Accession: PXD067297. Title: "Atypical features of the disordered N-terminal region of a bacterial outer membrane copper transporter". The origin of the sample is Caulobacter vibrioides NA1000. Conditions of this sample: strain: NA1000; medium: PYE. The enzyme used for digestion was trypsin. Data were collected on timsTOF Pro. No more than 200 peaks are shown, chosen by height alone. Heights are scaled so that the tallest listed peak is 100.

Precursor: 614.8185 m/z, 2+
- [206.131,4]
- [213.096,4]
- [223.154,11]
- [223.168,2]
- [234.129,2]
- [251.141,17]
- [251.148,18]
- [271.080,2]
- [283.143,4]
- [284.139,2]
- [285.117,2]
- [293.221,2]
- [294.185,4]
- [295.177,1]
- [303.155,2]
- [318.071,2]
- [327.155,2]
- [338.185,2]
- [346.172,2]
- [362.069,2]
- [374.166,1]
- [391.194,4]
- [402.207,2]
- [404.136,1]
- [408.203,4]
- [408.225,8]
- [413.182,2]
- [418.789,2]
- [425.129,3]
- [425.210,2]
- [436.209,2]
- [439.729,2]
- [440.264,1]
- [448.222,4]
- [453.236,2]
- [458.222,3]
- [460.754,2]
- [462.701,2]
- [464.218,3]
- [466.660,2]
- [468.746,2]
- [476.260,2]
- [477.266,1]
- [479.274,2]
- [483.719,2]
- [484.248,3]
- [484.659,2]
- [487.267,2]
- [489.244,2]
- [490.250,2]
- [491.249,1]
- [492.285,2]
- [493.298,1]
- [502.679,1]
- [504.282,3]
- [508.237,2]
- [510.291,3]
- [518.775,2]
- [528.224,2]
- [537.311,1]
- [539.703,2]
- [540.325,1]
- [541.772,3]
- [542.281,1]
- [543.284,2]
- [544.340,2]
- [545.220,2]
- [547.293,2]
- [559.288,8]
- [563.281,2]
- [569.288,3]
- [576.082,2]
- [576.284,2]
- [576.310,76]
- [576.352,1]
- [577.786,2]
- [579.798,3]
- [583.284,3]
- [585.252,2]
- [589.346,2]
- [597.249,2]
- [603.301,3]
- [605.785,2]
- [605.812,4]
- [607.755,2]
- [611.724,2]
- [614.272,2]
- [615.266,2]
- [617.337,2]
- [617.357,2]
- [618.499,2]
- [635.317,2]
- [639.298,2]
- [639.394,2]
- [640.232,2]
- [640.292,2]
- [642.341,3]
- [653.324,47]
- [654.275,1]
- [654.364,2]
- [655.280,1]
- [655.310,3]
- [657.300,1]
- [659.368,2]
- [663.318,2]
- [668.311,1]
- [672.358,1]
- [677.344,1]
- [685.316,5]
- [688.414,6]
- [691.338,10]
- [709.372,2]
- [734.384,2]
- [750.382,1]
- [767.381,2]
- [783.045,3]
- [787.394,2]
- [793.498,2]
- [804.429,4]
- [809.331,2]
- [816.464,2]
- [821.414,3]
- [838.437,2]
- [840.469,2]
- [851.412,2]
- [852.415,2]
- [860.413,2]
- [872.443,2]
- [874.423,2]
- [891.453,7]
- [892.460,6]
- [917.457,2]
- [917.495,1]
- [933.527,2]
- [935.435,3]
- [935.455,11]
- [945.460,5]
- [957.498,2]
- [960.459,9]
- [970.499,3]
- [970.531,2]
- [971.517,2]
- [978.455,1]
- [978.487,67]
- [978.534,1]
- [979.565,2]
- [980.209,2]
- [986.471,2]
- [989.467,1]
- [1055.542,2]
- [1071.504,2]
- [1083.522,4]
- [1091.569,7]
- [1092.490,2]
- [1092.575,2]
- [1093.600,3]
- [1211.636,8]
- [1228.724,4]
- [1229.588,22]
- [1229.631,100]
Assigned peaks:
294.185 y2 +FK
408.225 y3 +N
576.310 y5 +PA
691.338 y6 +D
346.172 y6²⁺
804.429 y7 +I
891.453 y8 +S
978.487 y9 +S
1091.569 y10 +I
251.148 b2 +HI
338.185 b3 +S
425.210 b4 +S
653.324 b6 +ID
750.382 b7 +P
821.414 b8 +A
935.455 b9 +N
541.772 b10²⁺ +F
391.194 y3-NH3
559.288 y5-NH3
787.394 y7-NH3
874.423 y8-NH3
635.317 b6-H2O
402.207 b8-H2O²⁺
917.457 b9-H2O
223.154 a2
605.812 p-H2O²⁺
892.460 y8 iso1
1092.575 y10 iso1
Proposed sequence: HISSIDPANFK, probability 99%
Chemical formula: C55H85N15O17
Theoretical neutral mass: 1227.6248 Da
Error: -1.9 ppm
Share of listed intensity explained: 43%
Source protein: 2-dehydro-3-deoxygluconokinase (CCNA_01563, A0A0H3C7R2)
Protein positions: 240-250
Taxon: Caulobacter vibrioides
Neutral mass: 1227.622 Da
Cleavage: one end was not made by the enzyme
Order taken from the database: none